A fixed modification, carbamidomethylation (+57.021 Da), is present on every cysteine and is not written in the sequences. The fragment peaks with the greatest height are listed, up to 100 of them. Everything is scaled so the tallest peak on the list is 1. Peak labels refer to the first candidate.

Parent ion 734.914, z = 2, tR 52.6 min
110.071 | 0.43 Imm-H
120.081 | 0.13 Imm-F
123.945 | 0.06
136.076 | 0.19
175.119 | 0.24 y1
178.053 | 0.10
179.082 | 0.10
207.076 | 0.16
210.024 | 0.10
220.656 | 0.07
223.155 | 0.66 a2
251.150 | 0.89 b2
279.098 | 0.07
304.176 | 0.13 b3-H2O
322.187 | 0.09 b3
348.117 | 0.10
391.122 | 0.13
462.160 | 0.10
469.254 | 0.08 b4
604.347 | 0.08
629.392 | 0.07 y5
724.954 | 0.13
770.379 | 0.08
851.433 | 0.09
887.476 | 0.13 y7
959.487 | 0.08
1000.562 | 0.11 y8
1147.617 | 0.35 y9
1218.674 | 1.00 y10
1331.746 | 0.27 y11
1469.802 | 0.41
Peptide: HLAFIEEILLDR, almost certain, 99%
Calculated monoisotopic mass: 1467.8086 Da | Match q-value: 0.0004 | Order taken from the database: I8-D11

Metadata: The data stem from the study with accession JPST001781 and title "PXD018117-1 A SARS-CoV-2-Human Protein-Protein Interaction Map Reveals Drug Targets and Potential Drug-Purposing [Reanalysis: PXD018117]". For digestion, trypsin was used. Acquired on Q Exactive Plus.